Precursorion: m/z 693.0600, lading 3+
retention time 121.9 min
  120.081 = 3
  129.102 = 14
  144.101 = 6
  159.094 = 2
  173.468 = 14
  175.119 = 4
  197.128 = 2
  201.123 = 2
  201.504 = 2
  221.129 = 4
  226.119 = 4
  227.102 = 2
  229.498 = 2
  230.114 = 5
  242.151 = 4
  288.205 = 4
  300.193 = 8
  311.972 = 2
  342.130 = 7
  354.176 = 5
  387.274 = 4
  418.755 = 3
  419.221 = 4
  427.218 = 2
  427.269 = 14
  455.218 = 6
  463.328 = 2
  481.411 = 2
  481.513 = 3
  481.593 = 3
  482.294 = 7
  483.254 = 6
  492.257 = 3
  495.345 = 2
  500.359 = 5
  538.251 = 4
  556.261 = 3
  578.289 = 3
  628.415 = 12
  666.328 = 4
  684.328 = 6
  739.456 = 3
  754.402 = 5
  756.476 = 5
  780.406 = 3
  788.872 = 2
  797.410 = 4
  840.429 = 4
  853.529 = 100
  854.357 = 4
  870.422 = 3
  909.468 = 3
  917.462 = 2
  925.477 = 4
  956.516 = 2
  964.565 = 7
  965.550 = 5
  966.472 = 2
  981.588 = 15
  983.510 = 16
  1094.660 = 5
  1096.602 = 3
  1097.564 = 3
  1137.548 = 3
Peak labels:
175.12  y1
226.12  internal QP
227.10  internal PE
230.11  internal TQ
242.15  internal QI
288.21  y2
300.19  b2
342.13  internal PED
354.18  internal QPQ
387.27  y3
418.76  y7-NH3++
419.22  b7-H2O++
427.27  y7++
455.22  internal PEDI
483.25  b8-H2O++
492.26  b8++
500.36  y4
556.26  internal PEDIT
628.42  y5
684.33  internal PEDITQ
739.46  y6-NH3
754.40  b6
756.48  y6
780.41  b13-H2O++
853.53  y7
964.57  y8-NH3
981.59  y8
983.51  b8
1096.60  b9
Likeliest peptide: LK[Carboxymethyl]PEDITQIQPQQLVLR 75%
Precursor neutral mass: 2076.158 Da

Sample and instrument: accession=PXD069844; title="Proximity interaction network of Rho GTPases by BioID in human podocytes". The sample originates from Homo sapiens. Recorded for this sample: material: immortalized podocytes, streptavidin pulldown; treatment: BioID bait Rac1; genotype: nucleotide-free mutant. The peptides result from digestion with trypsin. Spectra from Orbitrap Fusion.